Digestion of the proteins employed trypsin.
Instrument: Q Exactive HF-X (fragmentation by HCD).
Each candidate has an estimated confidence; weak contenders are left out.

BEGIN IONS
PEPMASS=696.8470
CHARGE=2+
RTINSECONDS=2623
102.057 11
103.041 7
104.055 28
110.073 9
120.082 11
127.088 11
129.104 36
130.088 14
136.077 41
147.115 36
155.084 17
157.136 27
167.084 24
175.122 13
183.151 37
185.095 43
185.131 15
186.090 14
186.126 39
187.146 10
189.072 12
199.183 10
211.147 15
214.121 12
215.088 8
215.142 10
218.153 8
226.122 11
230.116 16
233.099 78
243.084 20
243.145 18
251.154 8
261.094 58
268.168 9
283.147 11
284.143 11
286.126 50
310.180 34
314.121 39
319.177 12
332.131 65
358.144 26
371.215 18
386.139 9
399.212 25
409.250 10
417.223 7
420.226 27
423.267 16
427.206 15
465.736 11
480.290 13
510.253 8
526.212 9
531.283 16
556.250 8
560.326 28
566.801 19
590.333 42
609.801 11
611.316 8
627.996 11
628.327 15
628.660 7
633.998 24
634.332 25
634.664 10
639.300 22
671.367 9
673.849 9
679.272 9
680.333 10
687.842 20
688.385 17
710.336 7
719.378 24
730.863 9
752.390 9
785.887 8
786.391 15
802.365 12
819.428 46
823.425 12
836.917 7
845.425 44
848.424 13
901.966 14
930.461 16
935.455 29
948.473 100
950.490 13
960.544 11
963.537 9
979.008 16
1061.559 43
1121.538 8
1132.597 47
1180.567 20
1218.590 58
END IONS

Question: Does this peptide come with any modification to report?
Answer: None to report.

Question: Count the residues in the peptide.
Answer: Peptide length = 11 residues.

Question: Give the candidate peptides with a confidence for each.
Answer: EMAIEMQHLYK 99%

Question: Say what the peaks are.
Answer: 147.115: y1 | 310.180: y2 | 423.267: y3 | 560.326: y4 | 688.385: y5 | 819.428: y6 | 948.473: y7 | 1061.559: y8 | 531.283: y8 2+ | 1132.597: y9 | 566.801: y9 2+ | 261.094: b2 | 332.131: b3 | 129.104: y1-H2O | 130.088: y1-NH3 | 930.461: y7-H2O | 465.736: y7-H2O 2+ | 243.084: b2-H2O | 314.121: b3-H2O | 427.206: b4-H2O | 556.250: b5-H2O | 102.057: a1 | 233.099: a2 | 687.842: p-H2O 2+ | 157.136: internal-AI-CO | 185.131: internal-AI | 251.154: internal-HL | 510.253: internal-MQHL | 526.212: internal-EMQH | 104.055: immonium M | 110.073: immonium H | 136.077: immonium Y

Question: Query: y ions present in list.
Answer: y1, y2, y3, y4, y5, y6, y7, y8 and y9.

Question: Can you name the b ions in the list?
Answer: b2 and b3.